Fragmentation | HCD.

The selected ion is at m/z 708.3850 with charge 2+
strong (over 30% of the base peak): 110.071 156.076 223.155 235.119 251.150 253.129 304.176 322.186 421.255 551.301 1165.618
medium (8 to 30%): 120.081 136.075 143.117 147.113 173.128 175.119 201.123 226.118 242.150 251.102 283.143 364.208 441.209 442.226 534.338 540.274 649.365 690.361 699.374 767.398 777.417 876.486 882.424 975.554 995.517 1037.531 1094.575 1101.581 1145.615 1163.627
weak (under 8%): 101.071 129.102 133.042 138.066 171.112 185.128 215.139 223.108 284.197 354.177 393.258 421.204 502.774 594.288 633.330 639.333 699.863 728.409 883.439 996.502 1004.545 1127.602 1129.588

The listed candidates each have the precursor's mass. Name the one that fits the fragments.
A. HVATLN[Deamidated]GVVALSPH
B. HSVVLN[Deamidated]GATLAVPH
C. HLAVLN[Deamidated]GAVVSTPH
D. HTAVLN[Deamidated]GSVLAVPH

HLAVLN[Deamidated]GAVVSTPH, choice C.

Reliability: very strong, 99%
Interpreted peaks:
- 156.076: y(1) +H
- 253.129: y(2) +P
- 354.177: y(3) +T
- 441.209: y(4) +S
- 540.274: y(5) +V
- 767.398: y(8) +GAV
- 882.424: y(9) +N[Deamidated]
- 995.517: y(10) +L
- 1094.575: y(11) +V
- 1165.618: y(12) +A
- 251.150: b(2) +HL
- 322.186: b(3) +A
- 421.255: b(4) +V
- 534.338: b(5) +L
- 649.365: b(6) +N[Deamidated]
- 777.417: b(8) +GA
- 876.486: b(9) +V
- 975.554: b(10) +V
- 1163.627: b(12) +ST
- 138.066: y(1)-H2O
- 235.119: y(2)-H2O
- 304.176: b(3)-H2O
- 1145.615: b(12)-H2O
- 223.155: a(2)
- 393.258: a(4)
- 699.374: precursor-H2O 2+
- 699.863: precursor-NH3 2+
- 143.117: int(AV-CO)
- 171.112: int(AV)
- 185.128: int(LA)
- 284.197: int(LAV)
- 110.071: imm(H)